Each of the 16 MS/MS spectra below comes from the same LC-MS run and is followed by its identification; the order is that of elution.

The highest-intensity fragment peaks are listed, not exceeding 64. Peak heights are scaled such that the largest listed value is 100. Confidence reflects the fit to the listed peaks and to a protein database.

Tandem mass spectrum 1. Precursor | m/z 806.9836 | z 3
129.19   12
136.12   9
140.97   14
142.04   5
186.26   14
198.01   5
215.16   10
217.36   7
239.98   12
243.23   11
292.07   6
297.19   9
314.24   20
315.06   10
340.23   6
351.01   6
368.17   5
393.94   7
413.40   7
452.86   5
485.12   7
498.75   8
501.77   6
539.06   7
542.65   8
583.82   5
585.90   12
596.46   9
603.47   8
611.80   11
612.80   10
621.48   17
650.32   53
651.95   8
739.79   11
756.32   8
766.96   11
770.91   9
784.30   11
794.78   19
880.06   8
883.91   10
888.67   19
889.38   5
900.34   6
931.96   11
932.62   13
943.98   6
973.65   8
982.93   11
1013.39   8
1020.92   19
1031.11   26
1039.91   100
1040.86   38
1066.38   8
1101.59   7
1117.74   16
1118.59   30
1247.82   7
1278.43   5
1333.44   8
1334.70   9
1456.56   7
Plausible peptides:
1. GGAGVDTSC[+57.0215]SGHGTYQQDSC[+57.0215]SC[+57.0215]K (0.90)
Marked peaks: 129.19 y1-H2O, 136.12 Imm-Y, 186.26 b3, 215.16 a4, 243.23 b4, 314.24 a5 or b8-H2O^2, 539.06 y14^3, 621.48 y16^3, 756.32 y6, 1013.39 b20^2, 1117.74 y20^2, 1333.44 y11

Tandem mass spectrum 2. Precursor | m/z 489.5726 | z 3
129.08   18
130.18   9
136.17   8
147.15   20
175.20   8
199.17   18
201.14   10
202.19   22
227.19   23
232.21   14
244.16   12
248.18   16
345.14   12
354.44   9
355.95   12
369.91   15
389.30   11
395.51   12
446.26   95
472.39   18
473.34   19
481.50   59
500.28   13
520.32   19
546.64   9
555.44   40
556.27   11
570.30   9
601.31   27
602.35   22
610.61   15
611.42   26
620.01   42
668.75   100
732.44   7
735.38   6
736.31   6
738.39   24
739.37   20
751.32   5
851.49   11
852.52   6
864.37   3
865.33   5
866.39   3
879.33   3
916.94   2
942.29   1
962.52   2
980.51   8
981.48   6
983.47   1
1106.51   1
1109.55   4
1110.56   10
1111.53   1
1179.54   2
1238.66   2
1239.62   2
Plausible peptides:
1. MPEEELHQQIGR (0.99)
Marked peaks: 175.20 y1, 201.14 a2, 232.21 y2, 345.14 y3, 369.91 y6^2, 446.26 y11^3, 473.34 y4, 555.44 y9^2, 601.31 y5, 620.01 y10^2, 668.75 y11^2, 738.39 y6, 851.49 y7, 852.52 y7+i, 962.52 y8-H2O, 980.51 y8, 981.48 y8+i, 1109.55 y9, 1238.66 y10, 1239.62 y10+i

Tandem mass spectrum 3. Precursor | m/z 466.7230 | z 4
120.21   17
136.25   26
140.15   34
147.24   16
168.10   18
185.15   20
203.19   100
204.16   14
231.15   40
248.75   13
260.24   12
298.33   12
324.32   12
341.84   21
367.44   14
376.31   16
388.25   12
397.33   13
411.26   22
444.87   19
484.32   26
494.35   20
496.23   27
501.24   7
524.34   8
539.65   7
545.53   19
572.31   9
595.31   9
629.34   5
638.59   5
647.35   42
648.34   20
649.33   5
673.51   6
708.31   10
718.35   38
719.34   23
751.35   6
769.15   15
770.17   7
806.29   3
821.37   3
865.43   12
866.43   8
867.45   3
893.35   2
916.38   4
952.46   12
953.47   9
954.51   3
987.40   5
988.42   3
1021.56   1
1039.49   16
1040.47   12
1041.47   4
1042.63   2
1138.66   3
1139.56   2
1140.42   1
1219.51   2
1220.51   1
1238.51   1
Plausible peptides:
1. TEPNM[+15.9949]HVSSFAYSHIK (0.99)
Marked peaks: 120.21 Imm-F, 147.24 y1, 203.19 a2, 231.15 b2, 260.24 y2, 324.32 y5^2, 397.33 y3, 484.32 y4, 545.53 y14^3, 572.31 b5-NH3, 638.59 y11^2, 647.35 y5, 648.34 y5+i, 708.31 b6-H2O, 718.35 y6, 769.15 y13^2, 865.43 y7, 866.43 y7+i, 952.46 y8, 953.47 y8+i, 1039.49 y9, 1040.47 y9+i, 1138.66 y10, 1139.56 y10+i

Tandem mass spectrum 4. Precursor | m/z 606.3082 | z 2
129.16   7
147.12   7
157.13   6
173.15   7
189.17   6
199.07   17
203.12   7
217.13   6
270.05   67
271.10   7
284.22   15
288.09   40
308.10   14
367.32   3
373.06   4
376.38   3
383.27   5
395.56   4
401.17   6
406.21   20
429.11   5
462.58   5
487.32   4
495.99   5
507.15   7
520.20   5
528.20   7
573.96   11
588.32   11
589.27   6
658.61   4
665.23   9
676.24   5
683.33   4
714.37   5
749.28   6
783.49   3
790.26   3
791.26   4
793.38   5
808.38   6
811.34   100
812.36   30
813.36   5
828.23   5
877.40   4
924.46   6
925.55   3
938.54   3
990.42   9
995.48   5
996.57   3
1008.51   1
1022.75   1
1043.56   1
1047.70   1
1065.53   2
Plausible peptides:
1. DTALPAEMVHK (0.99)
Marked peaks: 129.16 y1-H2O, 147.12 y1, 189.17 a2, 199.07 b2-H2O, 217.13 b2, 270.05 b3-H2O, 284.22 y2, 288.09 b3, 401.17 b4, 406.21 y7^2, 714.37 y6, 793.38 y7-H2O, 811.34 y7, 812.36 y7+i, 924.46 y8, 925.55 y8+i, 995.48 y9, 996.57 y9+i, 1065.53 b10

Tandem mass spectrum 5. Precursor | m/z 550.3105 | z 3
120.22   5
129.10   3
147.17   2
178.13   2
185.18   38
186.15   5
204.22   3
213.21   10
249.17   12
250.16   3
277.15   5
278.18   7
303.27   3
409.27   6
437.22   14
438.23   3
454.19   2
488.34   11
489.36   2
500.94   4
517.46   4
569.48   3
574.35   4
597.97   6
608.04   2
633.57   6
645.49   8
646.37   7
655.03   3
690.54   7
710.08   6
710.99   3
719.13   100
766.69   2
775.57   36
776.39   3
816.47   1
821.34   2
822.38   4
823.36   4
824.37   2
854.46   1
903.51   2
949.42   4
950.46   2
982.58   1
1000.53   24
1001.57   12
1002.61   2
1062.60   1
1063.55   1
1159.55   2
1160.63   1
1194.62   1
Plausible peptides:
1. VLGNAGHPSSLKPIMK (0.99)
Marked peaks: 129.10 y1-H2O, 147.17 y1, 185.18 a2, 213.21 b2, 278.18 y2, 437.22 b5-H2O, 488.34 y4, 489.36 y4+i, 500.94 y9^2, 569.48 y10^2, 597.97 y11^2, 633.57 y12^2, 690.54 y13^2, 710.08 y14-H2O^2, 719.13 y14^2, 775.57 y15^2, 1000.53 y9, 1001.57 y9+i, 1194.62 y11

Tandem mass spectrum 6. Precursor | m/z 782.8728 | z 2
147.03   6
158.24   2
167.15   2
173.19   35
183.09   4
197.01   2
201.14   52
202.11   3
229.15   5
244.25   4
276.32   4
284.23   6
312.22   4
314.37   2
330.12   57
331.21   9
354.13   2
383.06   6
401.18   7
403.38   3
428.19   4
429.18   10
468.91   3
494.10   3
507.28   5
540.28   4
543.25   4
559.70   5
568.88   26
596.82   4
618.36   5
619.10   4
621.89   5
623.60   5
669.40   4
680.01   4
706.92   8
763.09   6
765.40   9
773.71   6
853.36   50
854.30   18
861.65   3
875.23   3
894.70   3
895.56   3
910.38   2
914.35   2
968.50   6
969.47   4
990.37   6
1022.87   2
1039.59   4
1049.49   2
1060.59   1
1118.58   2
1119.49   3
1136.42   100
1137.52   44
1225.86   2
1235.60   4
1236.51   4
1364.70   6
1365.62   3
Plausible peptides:
1. TVEVPADPSETYEK (0.99)
Marked peaks: 147.03 y1, 173.19 a2, 183.09 b2-H2O, 201.14 b2, 312.22 b3-H2O, 330.12 b3, 401.18 a4, 429.18 b4, 540.28 y4, 568.88 y10^2, 618.36 y11^2, 669.40 y5, 853.36 y7, 854.30 y7+i, 968.50 y8, 969.47 y8+i, 1119.49 y10-NH3, 1136.42 y10, 1137.52 y10+i, 1235.60 y11, 1364.70 y12, 1365.62 y12+i

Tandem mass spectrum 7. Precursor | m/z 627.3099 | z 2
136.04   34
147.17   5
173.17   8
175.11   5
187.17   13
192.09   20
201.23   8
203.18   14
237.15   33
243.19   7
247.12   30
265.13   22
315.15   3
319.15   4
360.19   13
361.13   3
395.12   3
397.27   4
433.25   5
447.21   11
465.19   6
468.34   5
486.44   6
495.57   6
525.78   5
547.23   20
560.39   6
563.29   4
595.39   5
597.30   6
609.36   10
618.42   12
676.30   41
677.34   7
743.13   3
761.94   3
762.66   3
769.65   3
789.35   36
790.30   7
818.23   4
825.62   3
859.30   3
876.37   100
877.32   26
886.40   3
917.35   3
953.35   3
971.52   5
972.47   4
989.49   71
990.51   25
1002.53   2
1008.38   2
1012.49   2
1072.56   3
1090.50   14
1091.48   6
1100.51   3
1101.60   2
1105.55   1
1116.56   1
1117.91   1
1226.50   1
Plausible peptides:
1. YTLSLENNSGR (0.99)
Marked peaks: 175.11 y1, 237.15 a2, 247.12 b2-H2O, 265.13 b2, 319.15 y3, 360.19 b3-H2O, 395.12 y7^2, 433.25 y4, 447.21 b4-H2O, 465.19 b4, 547.23 y5, 560.39 b5-H2O, 618.42 precursor-H2O^2, 676.30 y6, 677.34 y6+i, 789.35 y7, 790.30 y7+i, 859.30 y8-NH3, 876.37 y8, 877.32 y8+i, 917.35 b8-H2O, 971.52 y9-H2O, 989.49 y9, 990.51 y9+i, 1072.56 y10-H2O, 1090.50 y10, 1091.48 y10+i

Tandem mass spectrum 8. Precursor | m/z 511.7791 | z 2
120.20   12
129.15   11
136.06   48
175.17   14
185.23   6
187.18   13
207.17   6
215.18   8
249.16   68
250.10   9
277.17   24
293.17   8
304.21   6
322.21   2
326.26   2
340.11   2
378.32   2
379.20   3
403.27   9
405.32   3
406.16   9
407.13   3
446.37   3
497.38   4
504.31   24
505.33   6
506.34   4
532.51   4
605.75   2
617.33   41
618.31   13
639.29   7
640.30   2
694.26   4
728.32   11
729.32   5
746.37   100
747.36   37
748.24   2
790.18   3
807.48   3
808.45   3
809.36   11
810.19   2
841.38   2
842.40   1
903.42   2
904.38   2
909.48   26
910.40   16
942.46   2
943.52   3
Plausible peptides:
1. LYELTVER (0.99)
Marked peaks: 136.06 Imm-Y, 175.17 y1, 249.16 a2, 277.17 b2, 304.21 y2, 378.32 a3, 403.27 y3, 406.16 b3, 407.13 b3+i, 504.31 y4, 505.33 y4+i, 617.33 y5, 618.31 y5+i, 728.32 y6-H2O, 746.37 y6, 747.36 y6+i, 909.48 y7, 910.40 y7+i

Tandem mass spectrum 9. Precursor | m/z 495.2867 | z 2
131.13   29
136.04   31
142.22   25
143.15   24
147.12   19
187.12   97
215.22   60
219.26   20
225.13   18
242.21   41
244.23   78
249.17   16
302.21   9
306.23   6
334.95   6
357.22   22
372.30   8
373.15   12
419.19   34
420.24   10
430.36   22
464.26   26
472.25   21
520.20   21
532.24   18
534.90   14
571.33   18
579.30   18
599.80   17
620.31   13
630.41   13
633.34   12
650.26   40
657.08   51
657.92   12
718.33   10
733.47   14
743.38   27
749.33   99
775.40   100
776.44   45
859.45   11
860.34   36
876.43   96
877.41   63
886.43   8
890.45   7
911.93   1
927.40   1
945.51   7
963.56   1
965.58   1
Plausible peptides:
1. ITGFVDIPK (0.99)
Marked peaks: 147.12 y1, 187.12 a2, 215.22 b2, 244.23 y2 or a3, 357.22 y3, 419.19 b4, 420.24 b4+i, 472.25 y4, 571.33 y5, 633.34 b6, 718.33 y6, 775.40 y7, 776.44 y7+i, 859.45 y8-NH3, 876.43 y8, 877.41 y8+i

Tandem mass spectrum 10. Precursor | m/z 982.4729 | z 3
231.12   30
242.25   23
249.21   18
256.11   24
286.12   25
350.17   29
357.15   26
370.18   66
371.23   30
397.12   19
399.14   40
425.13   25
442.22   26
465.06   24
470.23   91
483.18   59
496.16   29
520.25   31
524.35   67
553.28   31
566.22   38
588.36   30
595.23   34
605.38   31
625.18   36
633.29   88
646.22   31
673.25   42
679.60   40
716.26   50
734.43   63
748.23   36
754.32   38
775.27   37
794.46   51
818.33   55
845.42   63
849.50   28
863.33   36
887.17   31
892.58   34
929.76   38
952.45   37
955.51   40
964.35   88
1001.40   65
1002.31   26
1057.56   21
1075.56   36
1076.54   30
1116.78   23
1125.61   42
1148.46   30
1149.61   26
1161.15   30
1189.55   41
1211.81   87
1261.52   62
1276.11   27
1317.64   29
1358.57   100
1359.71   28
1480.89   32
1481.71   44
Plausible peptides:
1. DATHVTAPSDHGVGIEPIFPENTENAAR (0.90)
Marked peaks: 397.12 b8^2 or a4, 425.13 b4, 496.16 a5, 595.23 b12^2, 625.18 b6, 673.25 b14^2, 775.27 y7, 794.46 b16^2, 1001.40 y9, 1002.31 y9+i, 1125.61 y21^2, 1148.46 y10, 1149.61 y10+i, 1161.15 y22^2, 1189.55 b12, 1211.81 y23^2, 1261.52 y11, 1358.57 y12, 1359.71 y12+i

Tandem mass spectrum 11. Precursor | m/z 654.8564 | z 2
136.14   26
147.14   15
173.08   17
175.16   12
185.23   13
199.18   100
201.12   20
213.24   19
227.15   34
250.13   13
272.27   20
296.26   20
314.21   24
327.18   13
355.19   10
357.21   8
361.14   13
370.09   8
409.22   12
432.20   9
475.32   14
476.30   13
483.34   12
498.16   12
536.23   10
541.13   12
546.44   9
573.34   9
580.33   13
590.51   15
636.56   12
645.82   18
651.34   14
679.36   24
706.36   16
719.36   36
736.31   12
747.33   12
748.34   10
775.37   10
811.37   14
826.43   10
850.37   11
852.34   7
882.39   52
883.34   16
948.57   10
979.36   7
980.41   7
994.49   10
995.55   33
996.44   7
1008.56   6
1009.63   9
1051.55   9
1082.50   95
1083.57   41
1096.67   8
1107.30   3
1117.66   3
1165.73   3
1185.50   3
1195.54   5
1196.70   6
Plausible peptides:
1. LISLYEDAGISK (0.99)
Marked peaks: 136.14 Imm-Y, 147.14 y1, 199.18 a2, 227.15 b2, 314.21 b3, 409.22 b4-H2O, 475.32 y5, 498.16 y9^2, 573.34 y6-NH3 or b5-NH3, 590.51 b5 or y6, 645.82 precursor-H2O^2, 719.36 y7, 882.39 y8, 883.34 y8+i, 995.55 y9, 996.44 y9+i, 1082.50 y10, 1083.57 y10+i, 1195.54 y11

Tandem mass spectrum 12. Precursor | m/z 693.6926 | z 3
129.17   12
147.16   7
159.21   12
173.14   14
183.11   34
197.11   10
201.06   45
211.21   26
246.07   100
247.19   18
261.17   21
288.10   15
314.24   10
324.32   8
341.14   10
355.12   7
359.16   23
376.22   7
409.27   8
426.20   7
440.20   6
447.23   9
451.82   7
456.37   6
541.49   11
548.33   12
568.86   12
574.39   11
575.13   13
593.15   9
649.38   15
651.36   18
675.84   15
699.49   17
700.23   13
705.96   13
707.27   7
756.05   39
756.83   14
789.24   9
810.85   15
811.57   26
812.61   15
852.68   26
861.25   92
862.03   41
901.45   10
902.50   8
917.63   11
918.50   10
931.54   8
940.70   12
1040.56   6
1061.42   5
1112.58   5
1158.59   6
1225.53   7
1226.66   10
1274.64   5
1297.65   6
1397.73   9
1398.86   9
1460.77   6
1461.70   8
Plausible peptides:
1. MNLPILTANANHQLTADNK (0.99)
Marked peaks: 129.17 y1-H2O, 147.16 y1, 246.07 b2, 261.17 y2, 341.14 b3-H2O, 359.16 b3, 376.22 y3, 409.27 y11^3, 447.23 y4, 456.37 b4, 548.33 y5, 574.39 y16^3, 699.49 y13^2, 756.05 y14^2, 789.24 y7, 852.68 b16^2, 861.25 y16^2, 901.45 b17-NH3^2 or b17-H2O^2, 917.63 y17^2, 1040.56 y9, 1225.53 y11, 1397.73 y13, 1398.86 y13+i

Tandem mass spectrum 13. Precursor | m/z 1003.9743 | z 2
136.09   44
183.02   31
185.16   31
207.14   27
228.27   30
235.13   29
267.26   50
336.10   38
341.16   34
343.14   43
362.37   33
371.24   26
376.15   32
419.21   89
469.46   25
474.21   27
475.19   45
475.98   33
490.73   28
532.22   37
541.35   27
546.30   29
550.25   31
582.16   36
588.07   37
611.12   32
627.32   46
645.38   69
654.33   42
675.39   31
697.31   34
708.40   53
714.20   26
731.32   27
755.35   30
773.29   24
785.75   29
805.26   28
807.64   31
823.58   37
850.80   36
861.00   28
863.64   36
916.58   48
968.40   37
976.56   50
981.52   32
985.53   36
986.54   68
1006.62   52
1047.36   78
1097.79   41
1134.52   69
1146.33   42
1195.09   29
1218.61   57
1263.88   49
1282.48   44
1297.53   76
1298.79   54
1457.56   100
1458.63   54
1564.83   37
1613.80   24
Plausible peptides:
1. SFTTLC[+57.0215]YSADGESILTGGK (0.99)
Marked peaks: 136.09 Imm-Y, 207.14 a2, 235.13 b2, 336.10 b3, 419.21 b4-H2O, 475.19 y5, 532.22 b5-H2O, 550.25 b5, 675.39 y7, 785.75 y15^2, 976.56 y10, 1047.36 y11, 1134.52 y12, 1146.33 b10, 1297.53 y13, 1457.56 y14, 1458.63 y14+i

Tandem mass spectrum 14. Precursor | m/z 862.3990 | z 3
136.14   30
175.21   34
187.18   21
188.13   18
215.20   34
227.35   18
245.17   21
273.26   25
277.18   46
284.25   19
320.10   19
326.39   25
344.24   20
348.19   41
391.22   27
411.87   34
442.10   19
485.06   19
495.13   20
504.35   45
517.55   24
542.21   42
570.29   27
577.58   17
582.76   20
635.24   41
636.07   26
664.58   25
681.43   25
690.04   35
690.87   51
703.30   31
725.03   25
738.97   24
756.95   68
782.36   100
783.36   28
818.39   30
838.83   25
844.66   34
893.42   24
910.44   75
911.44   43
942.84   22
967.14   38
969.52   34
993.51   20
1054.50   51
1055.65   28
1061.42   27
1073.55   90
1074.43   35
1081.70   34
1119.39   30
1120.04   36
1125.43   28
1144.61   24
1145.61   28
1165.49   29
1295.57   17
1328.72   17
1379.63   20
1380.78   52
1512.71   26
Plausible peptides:
1. M[+15.9949]EAPPHIFSVSDNAYQFMLTDR (0.99)
Marked peaks: 136.14 Imm-Y, 175.21 y1, 273.26 y2-NH3, 277.18 b2, 320.10 a3, 348.19 b3, 391.22 y3, 504.35 y4, 542.21 b5, 635.24 y5, 664.58 b12^2, 756.95 b14^2, 782.36 y6, 783.36 y6+i, 838.83 b15^2, 893.42 y7-NH3 or b16-H2O^2, 910.44 y7, 911.44 y7+i, 967.14 b17-H2O^2, 1073.55 y8, 1074.43 y8+i, 1120.04 y19^2, 1125.43 b10, 1144.61 y9, 1512.71 b14

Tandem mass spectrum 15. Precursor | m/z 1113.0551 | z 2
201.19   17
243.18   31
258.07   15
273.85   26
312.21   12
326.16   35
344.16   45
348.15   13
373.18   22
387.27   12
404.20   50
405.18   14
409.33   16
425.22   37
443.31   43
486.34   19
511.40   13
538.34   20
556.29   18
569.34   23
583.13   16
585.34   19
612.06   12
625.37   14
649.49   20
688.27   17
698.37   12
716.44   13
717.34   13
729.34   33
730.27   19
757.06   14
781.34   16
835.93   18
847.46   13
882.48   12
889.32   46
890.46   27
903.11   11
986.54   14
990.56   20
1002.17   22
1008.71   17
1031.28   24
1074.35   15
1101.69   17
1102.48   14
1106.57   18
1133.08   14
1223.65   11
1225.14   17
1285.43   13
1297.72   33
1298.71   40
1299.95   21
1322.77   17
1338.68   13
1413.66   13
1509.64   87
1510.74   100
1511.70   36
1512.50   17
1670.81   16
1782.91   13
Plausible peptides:
1. IETVLC[+57.0215]PDPVVIC[+57.0215]PDLPC[+57.0215]K (0.99)
Marked peaks: 243.18 b2, 326.16 b3-H2O, 344.16 b3, 404.20 y3, 405.18 y3+i, 425.22 b4-H2O, 443.31 b4, 538.34 b5-H2O, 556.29 b5, 649.49 y11^2, 688.27 a6, 698.37 b6-H2O, 716.44 b6, 729.34 y6, 730.27 y6+i, 889.32 y7, 890.46 y7+i, 1101.69 y9, 1106.57 b10-H2O, 1223.65 b11, 1297.72 y11, 1509.64 y13, 1510.74 y13+i, 1782.91 y15

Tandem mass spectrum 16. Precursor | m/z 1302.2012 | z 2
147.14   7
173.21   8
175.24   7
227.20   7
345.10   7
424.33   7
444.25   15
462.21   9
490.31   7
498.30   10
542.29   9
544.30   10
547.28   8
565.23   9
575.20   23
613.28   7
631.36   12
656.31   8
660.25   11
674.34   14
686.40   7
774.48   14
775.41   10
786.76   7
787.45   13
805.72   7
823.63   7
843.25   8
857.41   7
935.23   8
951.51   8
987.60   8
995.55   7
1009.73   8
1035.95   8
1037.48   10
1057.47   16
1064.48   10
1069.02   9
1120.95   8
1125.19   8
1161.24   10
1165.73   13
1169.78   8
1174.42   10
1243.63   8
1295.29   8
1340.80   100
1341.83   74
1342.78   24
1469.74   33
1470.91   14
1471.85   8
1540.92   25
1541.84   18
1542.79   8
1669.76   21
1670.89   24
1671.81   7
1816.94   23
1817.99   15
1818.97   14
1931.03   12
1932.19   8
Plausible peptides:
1. MVAC[+57.0215]IVLFEAEPSVALVSSLAGALR (0.99)
Marked peaks: 175.24 y1, 444.25 b4-H2O, 462.21 b4, 547.28 a5, 575.20 b5, 613.28 y13-H2O^2, 656.31 b6-H2O, 674.34 b6, 774.48 y8, 787.45 b7, 1243.63 y13, 1340.80 y14, 1341.83 y14+i, 1469.74 y15, 1470.91 y15+i, 1540.92 y16, 1541.84 y16+i, 1669.76 y17, 1670.89 y17+i, 1816.94 y18, 1817.99 y18+i

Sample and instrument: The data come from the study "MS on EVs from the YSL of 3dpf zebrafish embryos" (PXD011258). The sample derives from Danio rerio. Recorded for this sample: material: extracellular vesicles. For digestion, trypsin was used. Acquired on LTQ Orbitrap with HCD. The fragment scans are low resolution (about ±0.5 m/z).